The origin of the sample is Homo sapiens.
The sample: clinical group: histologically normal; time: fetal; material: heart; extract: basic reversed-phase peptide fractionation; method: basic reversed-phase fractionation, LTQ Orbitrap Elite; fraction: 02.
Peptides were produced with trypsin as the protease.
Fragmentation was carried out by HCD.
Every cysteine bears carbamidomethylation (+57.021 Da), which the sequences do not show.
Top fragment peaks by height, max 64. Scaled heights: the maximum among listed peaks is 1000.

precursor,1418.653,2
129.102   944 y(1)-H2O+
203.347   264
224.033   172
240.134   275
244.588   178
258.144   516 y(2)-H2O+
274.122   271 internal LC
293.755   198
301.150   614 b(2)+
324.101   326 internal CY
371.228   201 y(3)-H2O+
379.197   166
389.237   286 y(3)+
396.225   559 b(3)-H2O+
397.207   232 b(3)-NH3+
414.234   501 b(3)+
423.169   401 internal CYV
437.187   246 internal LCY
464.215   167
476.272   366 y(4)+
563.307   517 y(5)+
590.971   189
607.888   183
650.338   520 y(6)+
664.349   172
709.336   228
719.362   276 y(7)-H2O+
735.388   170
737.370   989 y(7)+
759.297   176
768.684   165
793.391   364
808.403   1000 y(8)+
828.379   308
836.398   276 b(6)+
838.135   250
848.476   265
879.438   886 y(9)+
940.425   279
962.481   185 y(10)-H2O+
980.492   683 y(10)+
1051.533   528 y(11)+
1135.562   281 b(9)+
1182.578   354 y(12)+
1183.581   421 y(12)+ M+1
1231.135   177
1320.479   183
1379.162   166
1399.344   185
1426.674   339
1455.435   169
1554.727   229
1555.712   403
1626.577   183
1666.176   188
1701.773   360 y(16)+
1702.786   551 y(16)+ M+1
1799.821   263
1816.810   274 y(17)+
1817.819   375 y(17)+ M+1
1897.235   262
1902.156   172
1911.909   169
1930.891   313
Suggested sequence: (carb)-EKLCYVALDFENEMATAASSSSLEK
Reliability: probable, 95%
Molecular formula: C120H190N30O45S2; Monoisotopic mass: 2835.2943 Da; Cleavages seen: 15 of 24; Observed mass: 2835.291 Da; Order not fixed by the main ion series: E1-K2, C4-V6, A7-L8, F10-E13, L23-K25